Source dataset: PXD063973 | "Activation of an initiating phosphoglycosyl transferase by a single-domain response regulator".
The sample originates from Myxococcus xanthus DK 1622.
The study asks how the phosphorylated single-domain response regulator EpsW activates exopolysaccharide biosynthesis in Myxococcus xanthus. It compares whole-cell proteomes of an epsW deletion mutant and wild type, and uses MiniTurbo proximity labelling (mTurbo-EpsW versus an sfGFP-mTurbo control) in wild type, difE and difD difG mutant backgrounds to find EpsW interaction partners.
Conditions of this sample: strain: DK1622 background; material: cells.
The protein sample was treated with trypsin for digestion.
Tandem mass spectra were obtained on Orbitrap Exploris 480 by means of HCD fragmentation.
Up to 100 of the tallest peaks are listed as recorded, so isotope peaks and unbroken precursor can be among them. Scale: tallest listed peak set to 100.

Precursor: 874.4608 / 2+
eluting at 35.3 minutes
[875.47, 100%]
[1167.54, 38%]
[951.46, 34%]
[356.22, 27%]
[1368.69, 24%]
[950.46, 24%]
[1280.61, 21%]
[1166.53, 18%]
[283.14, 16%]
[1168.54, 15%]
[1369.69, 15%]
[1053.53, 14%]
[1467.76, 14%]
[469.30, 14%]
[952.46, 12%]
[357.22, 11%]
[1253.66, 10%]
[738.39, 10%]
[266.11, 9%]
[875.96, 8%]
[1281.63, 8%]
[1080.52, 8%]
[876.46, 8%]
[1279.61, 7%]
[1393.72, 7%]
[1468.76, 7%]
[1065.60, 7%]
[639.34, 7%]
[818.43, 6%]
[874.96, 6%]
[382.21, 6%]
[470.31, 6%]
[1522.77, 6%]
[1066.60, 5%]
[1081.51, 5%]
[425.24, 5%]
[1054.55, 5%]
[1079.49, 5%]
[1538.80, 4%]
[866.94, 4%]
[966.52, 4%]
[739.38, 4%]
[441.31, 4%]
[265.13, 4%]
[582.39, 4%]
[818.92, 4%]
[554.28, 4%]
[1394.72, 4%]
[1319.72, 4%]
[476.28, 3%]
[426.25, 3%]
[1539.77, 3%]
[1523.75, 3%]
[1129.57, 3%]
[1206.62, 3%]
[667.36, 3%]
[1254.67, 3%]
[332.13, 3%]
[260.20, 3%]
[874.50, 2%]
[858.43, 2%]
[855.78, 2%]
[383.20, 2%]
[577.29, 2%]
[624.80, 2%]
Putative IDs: {"ILELLSEPDLSTFDR": "highly likely, 90%"}
Molecular formula: C78H126N18O27
Precursor mass error: +1.8 ppm
Matched intensity: 20%
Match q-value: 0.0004
Species: Myxococcus xanthus
Measured neutral mass: 1746.907 Da
Stretches of unproven order: I1-E3, P8-D9, L10-R15
Annotated peaks: 738.39 = y6, 950.46 = y8, 1079.49 = y9, 1166.53 = y10, 1279.61 = y11, 356.22 = b3, 469.30 = b4, 582.39 = b5, 441.31 = a4, 357.22 = b3 M+1, 470.31 = b4 M+1